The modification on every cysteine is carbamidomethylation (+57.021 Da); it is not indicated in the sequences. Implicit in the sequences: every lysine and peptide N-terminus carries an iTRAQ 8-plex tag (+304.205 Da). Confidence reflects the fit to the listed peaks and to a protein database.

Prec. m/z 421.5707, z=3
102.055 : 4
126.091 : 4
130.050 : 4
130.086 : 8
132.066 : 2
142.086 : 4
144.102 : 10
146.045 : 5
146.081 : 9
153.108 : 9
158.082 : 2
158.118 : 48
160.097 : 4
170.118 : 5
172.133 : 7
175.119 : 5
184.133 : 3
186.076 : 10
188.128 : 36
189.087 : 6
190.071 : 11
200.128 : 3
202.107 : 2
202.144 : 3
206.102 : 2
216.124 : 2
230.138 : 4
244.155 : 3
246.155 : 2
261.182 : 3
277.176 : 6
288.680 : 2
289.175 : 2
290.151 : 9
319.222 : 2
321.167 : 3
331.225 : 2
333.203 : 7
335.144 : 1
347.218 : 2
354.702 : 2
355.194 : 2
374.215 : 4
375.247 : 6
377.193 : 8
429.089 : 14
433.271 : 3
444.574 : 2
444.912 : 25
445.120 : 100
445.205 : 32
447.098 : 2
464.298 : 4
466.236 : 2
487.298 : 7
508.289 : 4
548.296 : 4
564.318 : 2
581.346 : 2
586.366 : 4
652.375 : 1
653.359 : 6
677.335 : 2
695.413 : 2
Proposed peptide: QDEVLQAR (fairly confident, 90%)
Modifications: only the fixed ones | Calculated mass: 1261.6933 Da | Share of listed intensity explained: 8% | Bond coverage: 7 of 7 | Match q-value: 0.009 | From protein: Myosin heavy chain 14 (Myh14, A0A8I6A9A3) | Measured neutral mass: 1261.690 Da | Residues whose order the peaks leave open: none
Assignments:
487.30,y4
175.12,y1
548.30,b2
102.06,imm. E
586.37,y5
374.22,y3
244.16,y4++
433.27,b1
677.34,b3
246.16,y2

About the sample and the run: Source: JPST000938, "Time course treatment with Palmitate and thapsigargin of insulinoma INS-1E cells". organism=Rattus rattus. Recorded for this sample: material: INS-1E insulinoma cells; strain: INS-1E. Proteins were digested with trypsin. Instrument = LTQ Orbitrap Velos; fragmentation = HCD.